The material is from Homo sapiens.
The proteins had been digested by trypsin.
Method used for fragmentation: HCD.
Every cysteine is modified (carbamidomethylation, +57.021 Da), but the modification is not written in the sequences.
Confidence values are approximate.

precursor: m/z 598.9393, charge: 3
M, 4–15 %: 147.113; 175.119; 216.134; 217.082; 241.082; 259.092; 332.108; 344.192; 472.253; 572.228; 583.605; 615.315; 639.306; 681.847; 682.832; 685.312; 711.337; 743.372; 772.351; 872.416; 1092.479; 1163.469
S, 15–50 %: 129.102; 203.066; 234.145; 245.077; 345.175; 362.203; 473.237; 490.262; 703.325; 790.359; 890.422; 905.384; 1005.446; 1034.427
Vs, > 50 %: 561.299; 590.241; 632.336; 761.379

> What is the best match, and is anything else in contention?
SKGDSDISDEEAAQQSK (prob. 0.99)

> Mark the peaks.
632.34 [y6], 561.30 [y5], 590.24 [b6], 761.38 [y7], 703.33 [b7], 905.38 [b9], 1034.43 [b10], 129.10 [y1-H2O], 490.26 [y4], 473.24 [y4-NH3], 362.20 [y3], 234.15 [y2], 245.08 [int DE], 203.07 [int DS], 790.36 [b8], 890.42 [y8], 345.18 [y3-NH3], 1005.45 [y9], 472.25 [y4-H2O], 1163.47 [b11], 1092.48 [y10], 344.19 [y3-H2O], 743.37 [y7-H2O], 216.13 [b2], 772.35 [b8-H2O], 332.11 [int SDE], 217.08 [int DE-CO], 147.11 [y1], 241.08 [int EE-H2O], 572.23 [b6-H2O], 872.42 [y8-H2O], 615.32 [y6-NH3], 685.31 [b7-H2O], 259.09 [int EE]

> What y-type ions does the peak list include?
y1, y2, y3, y4, y5, y6, y7, y8, y9 and y10.

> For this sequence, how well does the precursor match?
The calculated m/z equals 598.9378; accordingly, the error equals +2.5 ppm.

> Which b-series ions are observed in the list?
b2, b6, b7, b8, b9, b10 and b11.